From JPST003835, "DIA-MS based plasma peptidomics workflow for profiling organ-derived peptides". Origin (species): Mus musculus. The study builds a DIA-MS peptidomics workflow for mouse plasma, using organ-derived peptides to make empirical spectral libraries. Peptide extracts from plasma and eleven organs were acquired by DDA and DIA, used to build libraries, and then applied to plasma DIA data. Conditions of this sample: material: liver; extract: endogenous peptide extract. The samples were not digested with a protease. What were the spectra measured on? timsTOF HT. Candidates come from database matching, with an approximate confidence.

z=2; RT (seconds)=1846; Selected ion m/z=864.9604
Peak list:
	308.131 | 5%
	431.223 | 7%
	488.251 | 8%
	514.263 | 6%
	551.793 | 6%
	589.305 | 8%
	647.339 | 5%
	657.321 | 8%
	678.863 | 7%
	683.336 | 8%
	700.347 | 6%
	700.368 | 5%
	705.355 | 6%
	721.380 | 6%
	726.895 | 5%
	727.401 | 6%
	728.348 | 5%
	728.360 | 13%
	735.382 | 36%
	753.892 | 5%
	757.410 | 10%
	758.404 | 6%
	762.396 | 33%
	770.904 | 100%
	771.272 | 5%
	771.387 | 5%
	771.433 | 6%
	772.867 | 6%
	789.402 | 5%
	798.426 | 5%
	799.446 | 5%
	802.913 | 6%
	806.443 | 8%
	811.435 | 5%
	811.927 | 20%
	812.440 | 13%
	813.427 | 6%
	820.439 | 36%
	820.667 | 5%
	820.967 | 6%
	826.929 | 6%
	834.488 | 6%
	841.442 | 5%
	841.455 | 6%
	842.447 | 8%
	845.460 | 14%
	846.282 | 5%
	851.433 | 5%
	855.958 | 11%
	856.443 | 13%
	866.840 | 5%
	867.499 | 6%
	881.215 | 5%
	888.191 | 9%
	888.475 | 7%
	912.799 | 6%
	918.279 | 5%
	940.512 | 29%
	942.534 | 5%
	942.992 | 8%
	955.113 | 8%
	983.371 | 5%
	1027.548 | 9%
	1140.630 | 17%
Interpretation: KSSQPEALVSLTNNAVA, probability 0.99
PTMs: none | Elemental formula: C73H125N21O27 | Share of listed intensity explained: 57% | Source protein: Short/branched chain specific acyl-CoA dehydrogenase, mitochondrial (Acadsb, Q9DBL1) | Protein positions: 34-50 | Protein's organism: Mus musculus
What each peak is: b4+ = 431.223 | y5+ = 488.251 | y6+ = 589.305 | b6+ = 657.321 | a7+ = 700.368 | b7+ = 728.360 | b14++ = 735.382 | b15-NH3++ = 762.396 | b15++ = 770.904 | y8+ = 789.402 | b16-H2O++ = 811.435 | b16-NH3++ = 811.927 | b16++ = 820.439 | b8+ = 841.442 | p-H2O++ = 855.958 | p-NH3++ = 856.443 | y9+ = 888.475 | b9+ = 940.512 | b10+ = 1027.548 | b11+ = 1140.630